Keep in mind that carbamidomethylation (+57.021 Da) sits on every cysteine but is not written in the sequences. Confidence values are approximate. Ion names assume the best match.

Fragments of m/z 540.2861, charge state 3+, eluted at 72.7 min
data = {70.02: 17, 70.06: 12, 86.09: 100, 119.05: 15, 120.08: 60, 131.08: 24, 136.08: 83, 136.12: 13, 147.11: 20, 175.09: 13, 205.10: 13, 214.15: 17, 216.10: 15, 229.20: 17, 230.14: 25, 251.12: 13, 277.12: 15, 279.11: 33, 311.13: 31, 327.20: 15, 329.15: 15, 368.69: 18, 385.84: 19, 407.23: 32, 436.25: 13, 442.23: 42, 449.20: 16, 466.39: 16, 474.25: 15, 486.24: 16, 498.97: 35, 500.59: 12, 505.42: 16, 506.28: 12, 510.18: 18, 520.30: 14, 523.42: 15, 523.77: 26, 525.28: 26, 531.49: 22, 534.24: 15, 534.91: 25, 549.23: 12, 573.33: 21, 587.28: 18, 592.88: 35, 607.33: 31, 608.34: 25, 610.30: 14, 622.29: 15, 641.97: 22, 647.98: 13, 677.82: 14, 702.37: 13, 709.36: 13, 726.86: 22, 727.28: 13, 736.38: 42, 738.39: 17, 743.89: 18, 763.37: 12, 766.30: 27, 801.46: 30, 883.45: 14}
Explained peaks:
147.11 y1 +K
407.23 y3 +PY
520.30 y4 +L
607.33 y5 +S
442.23 y7^2+ +FE
523.77 y8^2+ +Y
573.33 b6
736.38 b7 +Y
883.45 b8 +F
70.06 immonium P
86.09 immonium L/I
120.08 immonium F
136.08 immonium Y
Potential peptides:
1. ISATSIYFESLPYK [90%]
Modified residues: none; Elemental formula: C77H115N15O23; Monoisotopic mass: 1617.8290 Da; Mass error: +4.6 ppm; Backbone bonds with an ion: 7 of 13; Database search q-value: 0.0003; Order not fixed by the main ion series: I1-I6, P12-Y13

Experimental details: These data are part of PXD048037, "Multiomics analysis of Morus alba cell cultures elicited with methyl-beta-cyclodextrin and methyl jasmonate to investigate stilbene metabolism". In terms of species, the sample is from Morus alba. Sample conditions: material: suspension culture cells; extract: total protein, phenol extraction, tryptic digest; treatment: control (unelicited); time: 72 h. The digesting enzyme was trypsin. Spectra were recorded on 6550 iFunnel Q-TOF LC/MS using CID fragmentation.